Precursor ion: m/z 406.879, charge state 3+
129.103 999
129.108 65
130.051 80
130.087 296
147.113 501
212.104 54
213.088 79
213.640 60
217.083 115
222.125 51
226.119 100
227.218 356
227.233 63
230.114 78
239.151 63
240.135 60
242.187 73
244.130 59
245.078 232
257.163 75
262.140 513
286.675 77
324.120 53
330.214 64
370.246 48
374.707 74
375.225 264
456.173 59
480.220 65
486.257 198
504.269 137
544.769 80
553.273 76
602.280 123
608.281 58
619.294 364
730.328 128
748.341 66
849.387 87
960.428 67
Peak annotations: 129.103 is y1-H2O, 130.087 is y1-NH3, 147.113 is y1, 212.104 is internal QT-H2O, 217.083 is internal ED-CO, 230.114 is internal QT, 242.187 is b2, 244.130 is y2-H2O, 245.078 is internal ED, 257.163 is internal KQ, 262.140 is y2, 370.246 is b3, 375.225 is y3, 480.220 is y8-H2O²⁺, 486.257 is y4-H2O, 504.269 is y4, 553.273 is y9²⁺, 619.294 is y5, 730.328 is y6-H2O, 748.341 is y6, 849.387 is y7
Leading candidate: LKQTEDELDK
Estimated confidence: 99%
Modifications: none; Elemental formula: C51H87N13O21; Explained intensity: 73%; Protein: Tropomyosin 4a (tpm4a, F1R412); Stretches of unproven order: none

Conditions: Material from Danio rerio was analysed. Digested with trypsin. Fragmentation was done with HCD.